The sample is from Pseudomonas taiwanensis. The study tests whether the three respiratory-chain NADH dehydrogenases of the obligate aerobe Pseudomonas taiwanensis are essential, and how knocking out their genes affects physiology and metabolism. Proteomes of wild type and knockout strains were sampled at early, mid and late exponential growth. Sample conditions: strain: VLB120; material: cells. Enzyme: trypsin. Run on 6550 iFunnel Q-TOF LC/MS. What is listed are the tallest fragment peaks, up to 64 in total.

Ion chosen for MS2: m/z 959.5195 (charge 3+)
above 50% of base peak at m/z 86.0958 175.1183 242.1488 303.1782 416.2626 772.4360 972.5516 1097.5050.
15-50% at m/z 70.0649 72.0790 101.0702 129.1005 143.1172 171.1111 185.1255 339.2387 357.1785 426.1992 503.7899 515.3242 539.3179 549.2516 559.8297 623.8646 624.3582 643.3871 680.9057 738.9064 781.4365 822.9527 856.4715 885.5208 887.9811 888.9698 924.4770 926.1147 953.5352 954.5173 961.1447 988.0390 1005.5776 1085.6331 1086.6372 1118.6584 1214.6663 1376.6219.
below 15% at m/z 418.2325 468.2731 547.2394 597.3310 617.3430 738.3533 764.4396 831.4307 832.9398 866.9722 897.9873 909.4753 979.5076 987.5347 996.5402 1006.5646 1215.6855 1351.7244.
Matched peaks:
| m/z | ion |
|---|---|
| 70.0649 | imm(P) |
| 72.0790 | imm(V) |
| 86.0958 | imm(L/I) |
| 101.0702 | imm(Q) |
| 143.1172 | a2 |
| 171.1111 | b2 |
| 175.1183 | y1 |
| 242.1488 | b3 |
| 303.1782 | y2 |
| 339.2387 | internal PLK |
| 357.1785 | internal QLD |
| 416.2626 | y3 |
| 426.1992 | internal PAADA |
| 515.3242 | y4 |
| 559.8297 | b12²⁺ |
| 623.8646 | b13²⁺ |
| 643.3871 | y5 |
| 772.4360 | y6 |
| 781.4365 | b16²⁺ |
| 822.9527 | b17-H2O²⁺ |
| 885.5208 | y7 |
| 887.9811 | b18-NH3²⁺ |
| 953.5352 | p-H2O³⁺ |
| 972.5516 | y8 |
| 987.5347 | b20-H2O²⁺ |
| 988.0390 | b20-NH3²⁺ |
| 996.5402 | b20²⁺ |
| 1005.5776 | b11 |
| 1085.6331 | y9 |
| 1118.6584 | b12 |
| 1214.6663 | y10 |
| 1351.7244 | b26²⁺ |
Likeliest peptide: AVAPLKPAADAIQLDSTELSIEQVLQR (99%)
Mods: none
Elemental formula: C126H214N34O42
Order not fixed by the main ion series: A1-V2, P4-A11, L14-S16